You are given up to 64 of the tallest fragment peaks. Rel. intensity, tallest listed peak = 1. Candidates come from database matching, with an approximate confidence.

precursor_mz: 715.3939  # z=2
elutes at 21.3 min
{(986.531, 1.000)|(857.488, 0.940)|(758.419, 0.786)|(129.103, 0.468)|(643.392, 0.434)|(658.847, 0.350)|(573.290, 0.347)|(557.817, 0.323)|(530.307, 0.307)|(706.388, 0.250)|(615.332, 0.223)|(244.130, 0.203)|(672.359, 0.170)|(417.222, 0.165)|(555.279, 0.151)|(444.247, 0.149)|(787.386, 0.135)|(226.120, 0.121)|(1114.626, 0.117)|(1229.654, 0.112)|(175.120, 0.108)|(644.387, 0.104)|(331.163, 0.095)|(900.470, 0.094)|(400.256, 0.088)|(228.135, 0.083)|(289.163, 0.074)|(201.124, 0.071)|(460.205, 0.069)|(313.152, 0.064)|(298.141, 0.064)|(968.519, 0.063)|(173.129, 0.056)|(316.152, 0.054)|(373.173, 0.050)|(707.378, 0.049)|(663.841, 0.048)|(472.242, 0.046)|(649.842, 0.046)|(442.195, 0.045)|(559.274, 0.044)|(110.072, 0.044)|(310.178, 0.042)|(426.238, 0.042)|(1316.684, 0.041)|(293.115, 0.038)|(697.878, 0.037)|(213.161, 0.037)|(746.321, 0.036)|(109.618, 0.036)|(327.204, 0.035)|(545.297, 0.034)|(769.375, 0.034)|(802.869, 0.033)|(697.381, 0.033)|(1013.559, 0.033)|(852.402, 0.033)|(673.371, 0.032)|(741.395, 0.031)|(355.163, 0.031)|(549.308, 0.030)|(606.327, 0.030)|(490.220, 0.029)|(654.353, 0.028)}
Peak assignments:
a2 173.13
y1 175.12
b2 201.12
internal DK 244.13
y2 289.16
b3-H2O 298.14
internal SDK-H2O 313.15
b3 316.15
internal SDK 331.16
internal DKE-H2O 355.16
internal DKE 373.17
y3 417.22
b4-H2O 426.24
b4 444.25
internal SDKE 460.21
internal DKEV 472.24
y4 530.31
a5 545.30
y9-NH3²⁺ 549.31
b5-H2O 555.28
y9²⁺ 557.82
b5 573.29
y10-H2O²⁺ 606.33
y10²⁺ 615.33
y5 643.39
y11-H2O²⁺ 649.84
b6-H2O 654.35
y11²⁺ 658.85
b6 672.36
parent-H2O²⁺ 706.39
y6-NH3 741.40
y6 758.42
b7-H2O 769.38
b7 787.39
y7 857.49
b8 900.47
y8-H2O 968.52
y8 986.53
b9 1013.56
y9 1114.63
y10 1229.65
y11 1316.68
Suggested sequence: LSDKEVDILQNR, almost certain
Modifications: none | Formula: C60H104N18O22 | Precursor error: +11.2 ppm | Explained intensity: 83% | Bond coverage: 11 of 11 | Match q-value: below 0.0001 | Protein: RNA polymerase sigma factor (DVU_1584, Q72BQ0) | Residues: 293-304 | Taxon: Nitratidesulfovibrio vulgaris

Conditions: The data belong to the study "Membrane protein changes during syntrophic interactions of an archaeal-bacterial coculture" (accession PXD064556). Species listed for the study: Nitratidesulfovibrio vulgaris str. Hildenborough and Methanococcus maripaludis S2. Digestion was done with trypsin. Measured on Orbitrap Exploris 480 (HCD).